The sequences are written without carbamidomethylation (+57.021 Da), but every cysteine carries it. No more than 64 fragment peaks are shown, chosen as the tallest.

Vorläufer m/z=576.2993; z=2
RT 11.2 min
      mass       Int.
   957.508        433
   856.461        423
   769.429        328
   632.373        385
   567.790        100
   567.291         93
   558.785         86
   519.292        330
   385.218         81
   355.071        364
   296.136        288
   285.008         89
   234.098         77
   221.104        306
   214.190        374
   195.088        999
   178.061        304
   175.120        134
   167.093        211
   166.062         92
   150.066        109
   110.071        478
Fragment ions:
175.120 y(1) +R
519.292 y(5)
632.373 y(6) +I
769.429 y(7) +H
385.218 y(7)^2
856.461 y(8) +S
957.508 y(9) +T
195.088 b(2) +GH
296.136 b(3) +T
167.093 a(2)
567.291 p-H2O^2
567.790 p-NH3^2
110.071 imm H
Candidate: GHTSHIASVSR
Confidence: confident, 99%
Runners-up: -
Elemental formula: C47H78N18O16
Calculated monoisotopic mass: 1150.5843 Da
Mass error: -0.2 ppm
Intensity explained: 70%
Cleavages seen: 6 of 10
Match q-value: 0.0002
Protein: Uncharacterized protein (DPMN_012308, A0A9D4N5A3)
Protein positions: 186-196
Protein's organism: Dreissena polymorpha
Observed mass: 1150.584 Da

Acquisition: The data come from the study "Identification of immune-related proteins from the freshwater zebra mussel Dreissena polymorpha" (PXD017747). organism=Dreissena polymorpha. The protein sample was treated with trypsin for digestion. Instrument used: Q Exactive HF.